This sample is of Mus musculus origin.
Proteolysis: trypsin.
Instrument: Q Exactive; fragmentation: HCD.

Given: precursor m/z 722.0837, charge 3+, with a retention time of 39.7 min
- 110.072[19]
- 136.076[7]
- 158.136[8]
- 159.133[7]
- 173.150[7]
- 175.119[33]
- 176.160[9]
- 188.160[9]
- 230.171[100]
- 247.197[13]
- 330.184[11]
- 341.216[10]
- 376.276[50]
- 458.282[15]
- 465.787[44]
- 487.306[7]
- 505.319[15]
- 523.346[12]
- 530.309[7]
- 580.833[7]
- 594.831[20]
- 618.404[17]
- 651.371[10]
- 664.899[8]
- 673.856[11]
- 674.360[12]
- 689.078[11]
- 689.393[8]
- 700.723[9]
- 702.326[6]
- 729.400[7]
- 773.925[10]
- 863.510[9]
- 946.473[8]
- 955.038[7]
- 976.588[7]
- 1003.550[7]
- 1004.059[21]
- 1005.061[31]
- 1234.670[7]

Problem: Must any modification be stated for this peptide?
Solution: Yes, report a TMT 6/10/11-plex tag on the N-terminus, succinylation on K1, a TMT 6/10/11-plex tag on K2 and a TMT 6/10/11-plex tag on K12.

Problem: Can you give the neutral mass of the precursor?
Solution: 2163.229 Da, which is the difference m/z − 1.00728 multiplied by 3.

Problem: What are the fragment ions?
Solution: 230.171 is whole tag, 376.276 is y1, 458.282 is b1, 465.787 is b3(2+), 487.306 is y2-H2O, 505.319 is y2, 530.309 is b4(2+), 594.831 is b5(2+), 618.404 is y3, 651.371 is b6(2+), 729.400 is b8-H2O(2+), 773.925 is b9(2+), 863.510 is y6, 976.588 is y7, 1234.670 is y9

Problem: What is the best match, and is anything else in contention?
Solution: [TMT6plex]-K[Succinyl]K[TMT6plex]DEELSSALEK[TMT6plex]
Chance of being right: 90%

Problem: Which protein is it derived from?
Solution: Tumor susceptibility gene 101 protein (Tsg101, Q61187), residues 294 to 305.